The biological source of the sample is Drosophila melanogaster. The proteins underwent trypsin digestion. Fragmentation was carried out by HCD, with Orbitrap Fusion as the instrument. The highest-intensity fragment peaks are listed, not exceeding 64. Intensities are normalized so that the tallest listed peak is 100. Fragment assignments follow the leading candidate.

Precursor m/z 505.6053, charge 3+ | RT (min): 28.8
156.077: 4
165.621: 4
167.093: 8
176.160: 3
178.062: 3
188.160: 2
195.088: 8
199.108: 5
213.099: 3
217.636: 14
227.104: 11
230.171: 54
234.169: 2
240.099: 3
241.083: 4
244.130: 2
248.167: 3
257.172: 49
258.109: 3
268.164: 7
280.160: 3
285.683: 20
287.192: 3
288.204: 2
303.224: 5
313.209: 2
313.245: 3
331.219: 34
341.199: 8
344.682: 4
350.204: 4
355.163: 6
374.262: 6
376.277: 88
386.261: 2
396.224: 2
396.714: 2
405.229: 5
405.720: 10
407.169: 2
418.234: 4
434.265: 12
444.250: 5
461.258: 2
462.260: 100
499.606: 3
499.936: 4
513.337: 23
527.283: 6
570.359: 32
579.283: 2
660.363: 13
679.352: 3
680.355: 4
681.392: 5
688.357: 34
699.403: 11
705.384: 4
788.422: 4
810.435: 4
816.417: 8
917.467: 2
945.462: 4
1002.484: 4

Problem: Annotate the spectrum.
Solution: {"376.277": "y1", "513.337": "y2", "257.172": "y2 2+", "570.359": "y3", "285.683": "y3 2+", "699.403": "y4", "350.204": "y4 2+", "527.283": "y7 2+", "331.219": "b1", "462.260": "b2", "688.357": "b4", "816.417": "b5", "945.462": "b6", "1002.484": "b7", "681.392": "y4-H2O", "341.199": "y4-H2O 2+", "810.435": "y5-NH3", "405.229": "y5-H2O 2+", "405.720": "y5-NH3 2+", "444.250": "b2-H2O", "303.224": "a1", "434.265": "a2", "660.363": "a4", "788.422": "a5", "917.467": "a6", "499.606": "precursor-H2O 3+", "499.936": "precursor-NH3 3+", "167.093": "internal GH-CO", "195.088": "internal GH", "199.108": "internal PE-CO", "227.104": "internal PE", "240.099": "internal EQ-H2O", "258.109": "internal EQ", "355.163": "internal PEQ", "230.171": "tag ion"}

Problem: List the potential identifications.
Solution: [TMT6plex]-TMPEQEGHK[TMT6plex], almost certain, 99%

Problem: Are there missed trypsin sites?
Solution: No missed cleavages.

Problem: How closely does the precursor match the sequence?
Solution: The error is -1.6 ppm, given a calculated m/z of 505.6061.

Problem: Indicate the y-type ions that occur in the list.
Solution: y1, y2, y3, y4 and y7.

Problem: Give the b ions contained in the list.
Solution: b1, b2, b4, b5, b6 and b7.